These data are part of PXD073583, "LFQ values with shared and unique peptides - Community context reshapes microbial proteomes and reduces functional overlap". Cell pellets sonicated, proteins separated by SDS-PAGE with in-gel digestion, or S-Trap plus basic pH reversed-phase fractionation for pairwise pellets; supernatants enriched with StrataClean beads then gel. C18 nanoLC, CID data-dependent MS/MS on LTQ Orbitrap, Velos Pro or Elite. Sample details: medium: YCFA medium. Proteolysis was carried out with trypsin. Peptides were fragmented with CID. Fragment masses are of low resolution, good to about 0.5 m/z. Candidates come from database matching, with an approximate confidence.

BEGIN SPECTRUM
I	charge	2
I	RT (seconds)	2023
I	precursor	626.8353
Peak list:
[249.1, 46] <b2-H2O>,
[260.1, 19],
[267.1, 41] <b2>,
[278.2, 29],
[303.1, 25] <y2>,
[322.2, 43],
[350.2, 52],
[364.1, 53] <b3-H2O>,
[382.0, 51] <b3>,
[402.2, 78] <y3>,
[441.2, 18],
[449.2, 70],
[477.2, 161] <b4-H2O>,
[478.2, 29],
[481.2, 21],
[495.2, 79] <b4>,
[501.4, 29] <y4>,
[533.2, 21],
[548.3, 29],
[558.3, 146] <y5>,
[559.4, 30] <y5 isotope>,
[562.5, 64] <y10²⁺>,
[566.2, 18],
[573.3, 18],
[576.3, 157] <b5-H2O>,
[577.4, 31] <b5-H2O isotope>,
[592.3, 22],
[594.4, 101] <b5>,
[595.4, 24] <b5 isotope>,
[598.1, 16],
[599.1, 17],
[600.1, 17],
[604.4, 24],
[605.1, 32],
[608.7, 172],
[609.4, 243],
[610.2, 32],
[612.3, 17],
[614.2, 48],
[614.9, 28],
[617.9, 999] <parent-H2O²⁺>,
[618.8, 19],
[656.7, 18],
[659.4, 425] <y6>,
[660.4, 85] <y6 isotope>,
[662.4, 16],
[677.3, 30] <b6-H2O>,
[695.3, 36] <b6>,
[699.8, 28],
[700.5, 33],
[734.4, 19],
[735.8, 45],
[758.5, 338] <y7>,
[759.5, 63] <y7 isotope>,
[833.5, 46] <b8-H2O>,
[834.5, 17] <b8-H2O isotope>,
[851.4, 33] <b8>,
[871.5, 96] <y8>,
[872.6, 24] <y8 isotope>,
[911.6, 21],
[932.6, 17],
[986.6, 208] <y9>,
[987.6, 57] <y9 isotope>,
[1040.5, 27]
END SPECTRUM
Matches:
1. EHDIVTGVVQR	99%
Mods: none; Chemical formula: C53H89N17O18; Calculated mass: 1251.6571 Da; Precursor mass error: -0.9 ppm; Matched intensity: 74%; Cleavages seen: 9 of 10; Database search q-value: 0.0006; From protein: Transcription termination/antitermination protein NusA (nusA, A0A1M6CCX3); Protein positions: 137-147; Measured neutral mass: 1251.656 Da; Residues the ladder does not order: Q10-R11